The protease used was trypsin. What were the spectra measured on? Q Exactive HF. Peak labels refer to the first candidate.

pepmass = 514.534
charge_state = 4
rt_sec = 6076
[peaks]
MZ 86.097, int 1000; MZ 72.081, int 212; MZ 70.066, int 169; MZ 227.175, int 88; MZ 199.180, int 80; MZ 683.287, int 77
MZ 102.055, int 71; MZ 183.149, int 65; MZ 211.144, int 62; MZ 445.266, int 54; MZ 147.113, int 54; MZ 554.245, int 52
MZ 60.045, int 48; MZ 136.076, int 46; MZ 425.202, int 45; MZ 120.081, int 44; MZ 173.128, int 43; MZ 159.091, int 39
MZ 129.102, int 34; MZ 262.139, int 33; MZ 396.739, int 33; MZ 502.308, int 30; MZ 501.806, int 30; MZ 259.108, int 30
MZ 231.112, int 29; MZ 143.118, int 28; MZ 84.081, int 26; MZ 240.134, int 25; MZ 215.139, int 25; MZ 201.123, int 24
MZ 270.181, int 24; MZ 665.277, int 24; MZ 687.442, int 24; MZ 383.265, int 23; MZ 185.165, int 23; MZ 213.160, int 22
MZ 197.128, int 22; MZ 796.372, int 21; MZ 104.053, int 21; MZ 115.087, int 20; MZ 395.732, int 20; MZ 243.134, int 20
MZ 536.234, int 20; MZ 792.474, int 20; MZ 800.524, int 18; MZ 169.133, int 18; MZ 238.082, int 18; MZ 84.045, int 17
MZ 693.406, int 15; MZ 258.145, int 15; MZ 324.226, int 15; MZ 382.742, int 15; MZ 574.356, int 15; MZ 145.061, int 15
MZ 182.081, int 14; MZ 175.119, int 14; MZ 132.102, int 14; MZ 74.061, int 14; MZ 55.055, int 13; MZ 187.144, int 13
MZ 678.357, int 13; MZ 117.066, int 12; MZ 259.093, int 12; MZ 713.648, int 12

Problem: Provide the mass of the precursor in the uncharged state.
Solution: A neutral mass of 2054.107 Da follows from (m/z − 1.00728) × 4.

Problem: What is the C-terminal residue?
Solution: Residue: lysine (K).

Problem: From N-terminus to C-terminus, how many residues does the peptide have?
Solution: Its length is 18 residues.

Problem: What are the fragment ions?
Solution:
y1+ +K	147.113
y1++	74.061
y2+ +D	262.139
y3+ +Y	425.202
y4+ +E	554.245
y5+ +E	683.287
y6+ +L	796.372
b6+	693.406
b7+ +V	792.474
b7++	396.739
b8++ +P	445.266
b9++ +L	501.806
y1-H2O+	129.102
y4-H2O+	536.234
y5-H2O+	665.277
internal GS-CO	117.066
internal GS	145.061
internal VP-CO	169.133
internal VT-CO	173.128
internal PL-CO	183.149
internal IV-CO	185.165
internal TI-CO	187.144
internal VP	197.128
internal LL-CO	199.180
internal VT	201.123
internal PL	211.144
internal IV	213.160
internal TI	215.139
internal LL	227.175
internal LGS-H2O	240.134
internal LE	243.134
internal LGS	258.145
internal EE	259.093
internal PLL	324.226
immonium S	60.045
immonium P	70.066
immonium V	72.081
immonium E-H2O	84.045
immonium K-NH3	84.081
immonium L/I	86.097
immonium E	102.055
immonium Y	136.076
b9++ 13C	502.308

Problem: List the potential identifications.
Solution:
1. KHNVTIVPLLGSLEEYDK (confidence 0.99)

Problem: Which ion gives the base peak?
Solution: The ion observed at m/z 86.097 is immonium L/I. It represents the immonium ion of leucine or isoleucine.